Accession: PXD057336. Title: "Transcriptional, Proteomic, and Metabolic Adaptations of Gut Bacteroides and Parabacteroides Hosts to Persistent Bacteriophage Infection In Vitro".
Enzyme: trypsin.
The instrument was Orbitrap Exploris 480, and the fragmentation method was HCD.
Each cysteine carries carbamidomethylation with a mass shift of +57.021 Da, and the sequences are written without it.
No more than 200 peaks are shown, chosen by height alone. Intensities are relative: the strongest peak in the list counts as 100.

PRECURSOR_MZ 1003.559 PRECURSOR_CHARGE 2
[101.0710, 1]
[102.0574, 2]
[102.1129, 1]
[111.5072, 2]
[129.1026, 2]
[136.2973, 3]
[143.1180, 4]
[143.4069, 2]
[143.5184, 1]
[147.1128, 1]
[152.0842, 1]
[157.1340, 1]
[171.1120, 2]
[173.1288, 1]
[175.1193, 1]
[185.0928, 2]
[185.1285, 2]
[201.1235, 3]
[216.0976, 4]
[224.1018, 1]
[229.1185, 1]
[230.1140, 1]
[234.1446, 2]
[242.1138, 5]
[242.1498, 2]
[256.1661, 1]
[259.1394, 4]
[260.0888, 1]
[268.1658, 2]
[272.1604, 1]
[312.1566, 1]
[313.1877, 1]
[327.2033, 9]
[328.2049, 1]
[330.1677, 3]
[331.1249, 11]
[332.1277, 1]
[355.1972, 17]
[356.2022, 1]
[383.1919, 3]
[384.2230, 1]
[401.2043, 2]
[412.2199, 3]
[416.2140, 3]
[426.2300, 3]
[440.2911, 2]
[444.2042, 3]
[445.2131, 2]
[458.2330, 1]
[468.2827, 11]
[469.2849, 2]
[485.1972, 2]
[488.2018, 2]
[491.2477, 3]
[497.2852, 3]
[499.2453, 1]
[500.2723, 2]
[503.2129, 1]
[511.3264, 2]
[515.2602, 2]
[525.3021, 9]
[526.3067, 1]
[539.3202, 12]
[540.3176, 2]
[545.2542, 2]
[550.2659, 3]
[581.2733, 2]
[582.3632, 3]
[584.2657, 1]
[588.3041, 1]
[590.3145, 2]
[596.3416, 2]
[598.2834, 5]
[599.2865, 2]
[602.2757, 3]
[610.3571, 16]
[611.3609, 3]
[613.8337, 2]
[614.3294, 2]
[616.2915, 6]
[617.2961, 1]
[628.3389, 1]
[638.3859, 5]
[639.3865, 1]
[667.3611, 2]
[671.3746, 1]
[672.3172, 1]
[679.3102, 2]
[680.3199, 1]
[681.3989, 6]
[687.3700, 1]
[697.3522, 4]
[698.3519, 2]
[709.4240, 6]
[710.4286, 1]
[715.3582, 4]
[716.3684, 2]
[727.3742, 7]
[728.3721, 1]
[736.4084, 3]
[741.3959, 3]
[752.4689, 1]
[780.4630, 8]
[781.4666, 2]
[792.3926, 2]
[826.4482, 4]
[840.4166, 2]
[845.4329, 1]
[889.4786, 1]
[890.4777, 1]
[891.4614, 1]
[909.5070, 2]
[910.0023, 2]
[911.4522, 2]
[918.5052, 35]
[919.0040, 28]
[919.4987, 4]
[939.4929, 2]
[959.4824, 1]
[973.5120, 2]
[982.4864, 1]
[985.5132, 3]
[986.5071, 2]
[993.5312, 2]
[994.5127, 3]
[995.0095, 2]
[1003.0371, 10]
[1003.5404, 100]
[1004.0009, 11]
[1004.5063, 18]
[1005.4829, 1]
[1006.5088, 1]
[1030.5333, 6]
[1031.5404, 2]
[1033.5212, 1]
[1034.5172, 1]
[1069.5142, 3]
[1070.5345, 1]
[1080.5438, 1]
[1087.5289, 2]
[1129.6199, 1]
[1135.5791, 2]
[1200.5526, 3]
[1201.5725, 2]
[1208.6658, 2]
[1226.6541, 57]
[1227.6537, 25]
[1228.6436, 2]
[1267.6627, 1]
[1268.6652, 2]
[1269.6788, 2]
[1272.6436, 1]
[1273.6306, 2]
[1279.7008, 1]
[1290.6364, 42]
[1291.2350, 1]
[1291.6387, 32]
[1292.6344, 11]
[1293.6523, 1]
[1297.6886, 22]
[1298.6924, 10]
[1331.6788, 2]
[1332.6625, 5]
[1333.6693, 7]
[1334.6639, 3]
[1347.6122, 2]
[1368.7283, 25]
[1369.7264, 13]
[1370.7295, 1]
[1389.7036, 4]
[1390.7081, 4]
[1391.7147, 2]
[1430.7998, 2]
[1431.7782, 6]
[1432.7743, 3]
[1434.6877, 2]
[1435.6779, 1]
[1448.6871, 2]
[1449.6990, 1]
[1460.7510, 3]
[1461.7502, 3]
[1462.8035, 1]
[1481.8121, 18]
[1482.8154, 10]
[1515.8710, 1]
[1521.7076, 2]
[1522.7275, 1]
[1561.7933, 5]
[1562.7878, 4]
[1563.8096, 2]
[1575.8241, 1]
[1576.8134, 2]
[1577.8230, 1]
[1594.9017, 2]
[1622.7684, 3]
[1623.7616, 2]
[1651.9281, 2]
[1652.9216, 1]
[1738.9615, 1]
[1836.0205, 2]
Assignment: AVPSGIIAAPVGFVHVQESK 0.99
Modified residues: none | Bond coverage: 16 of 19 | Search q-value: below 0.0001 | Observed mass: 2005.103 Da | Order not shown by the fragments: A1-V2, P10-V11, Q17-E18
Ions assigned:
y11: 1226.6541
y18++: 918.5052
y18++ isotope: 919.0040
y13: 1368.7283
y11 isotope: 1227.6537
y12: 1297.6886
y14: 1481.8121
b4: 355.1972
y13 isotope: 1369.7264
int. PSGIIA: 539.3202
int. PSGII: 468.2827
y14 isotope: 1482.8154
y12 isotope: 1298.6924
a4: 327.2033
b6: 525.3021
b9: 780.4630
y6: 727.3742
b8: 709.4240
y9: 1030.5333
b7: 638.3859
int. PSG: 242.1138
a2: 143.1180
y18++ 2nd isotope: 919.4987
y7: 826.4482
y4: 491.2477
b5: 412.2199
y18: 1836.0205
int. PS: 185.0928
y5: 590.3145
b2: 171.1120
y11++: 613.8337
int. IA: 185.1285
y1-H2O: 129.1026
int. PSGII isotope: 469.2849
y16: 1651.9281
b3: 268.1658
b9 isotope: 781.4666
y8: 973.5120
y18-H2O++: 909.5070
y2: 234.1446
y9 isotope: 1031.5404
y15: 1594.9017
y18-H2O++ isotope: 910.0023
y6 isotope: 728.3721
a5: 384.2230
int. IA-CO: 157.1340
b8 isotope: 710.4286
a4 isotope: 328.2049
b7 isotope: 639.3865
y1: 147.1128
a9: 752.4689
b4 isotope: 356.2022
int. PSG-H2O: 224.1018
imm. Q: 101.0710
int. IAA: 256.1661
y17: 1738.9615
y16 isotope: 1652.9216
b16: 1515.8710
b6 isotope: 526.3067
y13 2nd isotope: 1370.7295